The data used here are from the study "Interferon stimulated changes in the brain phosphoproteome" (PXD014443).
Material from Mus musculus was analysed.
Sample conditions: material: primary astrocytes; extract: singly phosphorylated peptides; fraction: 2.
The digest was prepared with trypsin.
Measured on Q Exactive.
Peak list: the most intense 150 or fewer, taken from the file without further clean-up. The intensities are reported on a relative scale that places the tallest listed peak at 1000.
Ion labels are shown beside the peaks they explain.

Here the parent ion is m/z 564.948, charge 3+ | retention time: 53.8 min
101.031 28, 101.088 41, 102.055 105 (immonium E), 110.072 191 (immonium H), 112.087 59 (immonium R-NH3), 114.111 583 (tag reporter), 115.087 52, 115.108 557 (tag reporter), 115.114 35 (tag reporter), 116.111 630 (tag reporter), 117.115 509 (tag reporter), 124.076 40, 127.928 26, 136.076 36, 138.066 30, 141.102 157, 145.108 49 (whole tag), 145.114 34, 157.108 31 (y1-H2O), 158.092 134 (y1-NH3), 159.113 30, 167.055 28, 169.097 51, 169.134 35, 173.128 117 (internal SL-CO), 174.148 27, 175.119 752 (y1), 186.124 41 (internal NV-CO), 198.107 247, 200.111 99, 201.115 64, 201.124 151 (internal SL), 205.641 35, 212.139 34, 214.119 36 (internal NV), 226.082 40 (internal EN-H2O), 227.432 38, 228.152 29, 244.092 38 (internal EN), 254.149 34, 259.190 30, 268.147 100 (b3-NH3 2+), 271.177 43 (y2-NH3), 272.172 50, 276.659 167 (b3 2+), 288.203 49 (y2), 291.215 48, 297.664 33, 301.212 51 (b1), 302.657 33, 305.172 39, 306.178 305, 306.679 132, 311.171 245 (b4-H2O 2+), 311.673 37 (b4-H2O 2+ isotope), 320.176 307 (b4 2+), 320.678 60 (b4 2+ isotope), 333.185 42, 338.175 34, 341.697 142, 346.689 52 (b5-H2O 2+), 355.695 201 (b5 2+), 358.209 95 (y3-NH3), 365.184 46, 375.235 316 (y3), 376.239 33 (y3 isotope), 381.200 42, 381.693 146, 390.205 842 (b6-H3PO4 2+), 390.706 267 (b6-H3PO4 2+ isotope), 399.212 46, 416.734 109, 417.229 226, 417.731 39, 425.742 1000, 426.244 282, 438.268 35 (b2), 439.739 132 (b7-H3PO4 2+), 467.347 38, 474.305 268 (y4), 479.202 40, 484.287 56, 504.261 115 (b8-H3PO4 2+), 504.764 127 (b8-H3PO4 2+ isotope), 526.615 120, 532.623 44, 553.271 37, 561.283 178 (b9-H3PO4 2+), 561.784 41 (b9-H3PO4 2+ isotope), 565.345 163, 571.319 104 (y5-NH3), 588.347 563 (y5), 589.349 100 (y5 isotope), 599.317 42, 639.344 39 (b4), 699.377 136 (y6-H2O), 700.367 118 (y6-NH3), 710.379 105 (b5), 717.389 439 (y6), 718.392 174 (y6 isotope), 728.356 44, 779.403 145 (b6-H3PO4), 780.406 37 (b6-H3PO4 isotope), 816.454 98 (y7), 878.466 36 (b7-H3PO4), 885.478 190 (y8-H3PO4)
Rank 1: [+144.1021]-RHNSAS[+79.9663]VENVSLR
Confidence in the match: almost certain
Calculated mass: 1691.8226 Da | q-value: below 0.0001 | Species: Mus musculus | Precursor neutral mass: 1691.822 Da